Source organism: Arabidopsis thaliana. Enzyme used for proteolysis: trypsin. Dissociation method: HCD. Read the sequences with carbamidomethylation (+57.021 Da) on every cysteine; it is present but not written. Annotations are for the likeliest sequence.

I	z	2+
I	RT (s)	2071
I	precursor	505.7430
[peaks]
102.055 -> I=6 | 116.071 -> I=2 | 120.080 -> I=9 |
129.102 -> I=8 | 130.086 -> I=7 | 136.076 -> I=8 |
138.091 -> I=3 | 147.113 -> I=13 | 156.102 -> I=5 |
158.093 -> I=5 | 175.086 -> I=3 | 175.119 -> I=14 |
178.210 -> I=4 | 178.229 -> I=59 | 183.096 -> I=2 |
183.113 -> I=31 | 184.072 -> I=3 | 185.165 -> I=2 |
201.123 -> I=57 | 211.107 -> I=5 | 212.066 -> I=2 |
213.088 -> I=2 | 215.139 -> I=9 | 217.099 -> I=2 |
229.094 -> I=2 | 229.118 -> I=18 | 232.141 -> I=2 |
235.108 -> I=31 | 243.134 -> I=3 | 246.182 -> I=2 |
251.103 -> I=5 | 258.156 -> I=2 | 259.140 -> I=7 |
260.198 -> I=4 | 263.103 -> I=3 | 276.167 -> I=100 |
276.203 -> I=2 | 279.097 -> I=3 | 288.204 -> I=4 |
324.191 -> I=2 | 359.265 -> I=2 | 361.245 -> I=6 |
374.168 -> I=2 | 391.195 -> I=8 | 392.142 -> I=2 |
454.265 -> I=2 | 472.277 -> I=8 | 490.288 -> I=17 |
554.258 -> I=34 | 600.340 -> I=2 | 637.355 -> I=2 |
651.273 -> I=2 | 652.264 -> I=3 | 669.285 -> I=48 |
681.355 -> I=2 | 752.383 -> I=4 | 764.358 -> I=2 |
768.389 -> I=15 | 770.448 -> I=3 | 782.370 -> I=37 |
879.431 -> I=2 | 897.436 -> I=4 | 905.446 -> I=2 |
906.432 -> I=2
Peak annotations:
  175.119 y1+
  276.167 y2+
  391.195 y3+
  554.258 y4+
  669.285 y5+
  782.370 y6+
  229.118 b2+
  158.093 y1-NH3+
  258.156 y2-H2O+
  259.140 y2-NH3+
  374.168 y3-NH3+
  651.273 y5-H2O+
  652.264 y5-NH3+
  764.358 y6-H2O+
  211.107 b2-H2O+
  324.191 b3-H2O+
  102.055 a1+
  201.123 a2+
  251.103 internal DY-CO
  279.097 internal DY
  136.076 Y immonium
First choice: EVLDYDTR
Chance of being right: 99%
Mods: none; Chemical formula: C43H67N11O17; Precursor mass error: -0.2 ppm; Cleavages seen: 6 of 7; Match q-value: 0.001